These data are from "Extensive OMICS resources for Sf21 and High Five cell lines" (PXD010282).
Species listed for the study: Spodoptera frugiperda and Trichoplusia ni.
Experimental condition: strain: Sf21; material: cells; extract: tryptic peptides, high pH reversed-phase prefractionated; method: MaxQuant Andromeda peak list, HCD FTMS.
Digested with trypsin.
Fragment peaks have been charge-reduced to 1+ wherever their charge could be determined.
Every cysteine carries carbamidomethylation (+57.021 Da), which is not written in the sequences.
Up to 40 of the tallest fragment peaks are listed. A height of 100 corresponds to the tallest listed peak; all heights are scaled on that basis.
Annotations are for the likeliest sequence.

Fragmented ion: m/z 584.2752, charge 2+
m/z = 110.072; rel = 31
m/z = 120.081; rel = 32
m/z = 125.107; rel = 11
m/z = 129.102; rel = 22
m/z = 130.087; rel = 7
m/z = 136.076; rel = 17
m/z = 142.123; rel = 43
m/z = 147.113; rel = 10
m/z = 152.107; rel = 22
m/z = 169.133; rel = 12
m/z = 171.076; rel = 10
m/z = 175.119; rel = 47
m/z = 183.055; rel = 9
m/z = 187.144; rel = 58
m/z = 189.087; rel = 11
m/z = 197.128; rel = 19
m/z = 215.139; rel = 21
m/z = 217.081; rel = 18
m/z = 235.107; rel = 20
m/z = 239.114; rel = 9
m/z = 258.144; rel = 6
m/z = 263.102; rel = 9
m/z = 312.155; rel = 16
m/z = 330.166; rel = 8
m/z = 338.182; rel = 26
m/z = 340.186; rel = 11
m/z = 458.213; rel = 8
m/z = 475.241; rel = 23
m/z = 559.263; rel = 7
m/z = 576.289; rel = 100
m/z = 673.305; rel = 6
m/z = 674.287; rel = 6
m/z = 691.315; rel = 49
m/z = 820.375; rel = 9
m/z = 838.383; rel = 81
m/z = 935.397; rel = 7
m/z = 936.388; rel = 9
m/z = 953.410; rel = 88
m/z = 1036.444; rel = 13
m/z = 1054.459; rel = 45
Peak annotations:
| m/z | ion |
|---|---|
| 110.072 | immonium H |
| 120.081 | immonium F |
| 136.076 | immonium Y |
| 175.119 | y1 |
| 187.144 | a2 |
| 189.087 | internal TD-CO |
| 197.128 | b2-H2O |
| 215.139 | b2 |
| 217.081 | internal TD |
| 235.107 | internal DF-CO |
| 239.114 | internal TH |
| 263.102 | internal DF |
| 312.155 | b3-H2O |
| 330.166 | b3 |
| 338.182 | y2 |
| 458.213 | y3-NH3 |
| 475.241 | y3 |
| 559.263 | y4-NH3 |
| 576.289 | y4 |
| 673.305 | y5-H2O |
| 674.287 | y5-NH3 |
| 691.315 | y5 |
| 820.375 | y6-H2O |
| 838.383 | y6 |
| 935.397 | y7-H2O |
| 936.388 | y7-NH3 |
| 953.410 | y7 |
| 1036.444 | y8-H2O |
| 1054.459 | y8 |
Putative peptide: LTDFDTHYR 99%
Calculated monoisotopic mass: 1166.5356 Da
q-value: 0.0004
Observed mass: 1166.536 Da
Order taken from the database: none